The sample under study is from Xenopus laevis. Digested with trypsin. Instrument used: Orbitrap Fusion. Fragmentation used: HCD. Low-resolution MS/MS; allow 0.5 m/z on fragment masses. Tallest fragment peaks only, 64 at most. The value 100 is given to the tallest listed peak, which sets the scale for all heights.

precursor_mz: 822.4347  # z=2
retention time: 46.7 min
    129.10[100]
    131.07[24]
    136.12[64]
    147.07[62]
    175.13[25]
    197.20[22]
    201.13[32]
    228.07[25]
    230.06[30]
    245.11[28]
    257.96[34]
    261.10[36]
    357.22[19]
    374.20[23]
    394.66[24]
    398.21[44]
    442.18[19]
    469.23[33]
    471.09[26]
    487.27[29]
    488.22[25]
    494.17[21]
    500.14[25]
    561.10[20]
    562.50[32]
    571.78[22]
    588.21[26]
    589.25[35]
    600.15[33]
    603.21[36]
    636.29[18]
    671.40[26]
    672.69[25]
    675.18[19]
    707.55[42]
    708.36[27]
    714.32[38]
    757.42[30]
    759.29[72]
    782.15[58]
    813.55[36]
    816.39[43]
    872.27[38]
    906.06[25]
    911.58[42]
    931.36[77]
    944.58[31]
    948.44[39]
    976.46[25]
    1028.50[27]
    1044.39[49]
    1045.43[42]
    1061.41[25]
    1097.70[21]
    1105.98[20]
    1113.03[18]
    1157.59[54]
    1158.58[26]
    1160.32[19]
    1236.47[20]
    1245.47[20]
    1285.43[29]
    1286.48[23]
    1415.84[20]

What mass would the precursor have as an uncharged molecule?
Neutral mass = 2 × (m/z − 1.00728) = 1642.855 Da.

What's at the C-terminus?
K = lysine.

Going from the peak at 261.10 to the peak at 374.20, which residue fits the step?
The separation is 113.10, consistent with leucine or isoleucine (L/I) at residue mass 113.08.

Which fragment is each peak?
y1 147.07; y2 261.10; y3 374.20; y4 488.22; y7 816.39; y8 931.36; y9 1044.39; y10 1157.59; b3 230.06; b6 487.27; b7 600.15; b11 1028.50; y1-H2O 129.10; y3-NH3 357.22; b5-H2O 398.21; b6-H2O 469.23; a2 131.07; parent-H2O^2 813.55; y10 iso1 1158.58

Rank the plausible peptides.
TGAEGALLDEAKNINK (secure)

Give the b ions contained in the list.
b3, b6, b7 and b11.

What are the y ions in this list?
y1, y2, y3, y4, y7, y8, y9 and y10.

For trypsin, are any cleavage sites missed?
1 altogether: after K12.

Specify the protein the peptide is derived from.
Kinesin-like protein (KHC, A5XAW2), residues 241 to 256; it is shared, with other genes numbering 1.